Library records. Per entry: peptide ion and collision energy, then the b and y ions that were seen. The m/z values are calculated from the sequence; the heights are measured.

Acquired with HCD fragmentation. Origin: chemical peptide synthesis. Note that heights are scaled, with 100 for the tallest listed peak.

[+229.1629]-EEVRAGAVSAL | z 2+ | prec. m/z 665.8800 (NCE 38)
• 132.102 33 y1
• 203.139 33 y2
• 359.213 50 b1
• 471.764 33 b7++
• 488.255 67 b2
• 521.298 33 b8++
• 564.814 100 b9++
• 587.324 33 b3
• 600.333 67 b10++
• 843.505 67 y9
• 972.547 33 y10

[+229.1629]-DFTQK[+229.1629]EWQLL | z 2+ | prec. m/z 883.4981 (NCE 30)
• 245.186 1 y2
• 345.197 14 b1
• 373.245 2 y3
• 492.266 5 b2
• 539.818 8 b5++
• 593.313 3 b3
• 604.340 28 b6++
• 697.379 25 b7++
• 721.372 3 b4
• 761.409 100 b8++
• 817.951 80 b9++
• 1045.624 3 y6
• 1173.683 2 y7
• 1207.672 3 b6
• 1274.731 2 y8
• 1393.752 2 b7
• 1421.799 5 y9

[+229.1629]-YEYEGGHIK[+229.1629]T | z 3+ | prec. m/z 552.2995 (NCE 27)
• 364.237 18 y4++
• 392.748 4 y5++
• 421.258 23 y6++
• 477.323 79 y2
• 485.780 3 y7++
• 522.276 10 b2
• 533.246 100 b7++
• 567.311 3 y8++
• 589.788 27 b8++
• 590.407 54 y3
• 631.833 2 y9++
• 685.339 9 b3
• 727.466 4 y4
• 784.488 2 y5
• 814.382 27 b4
• 841.509 5 y6
• 871.404 9 b5
• 928.425 58 b6
• 1065.484 5 b7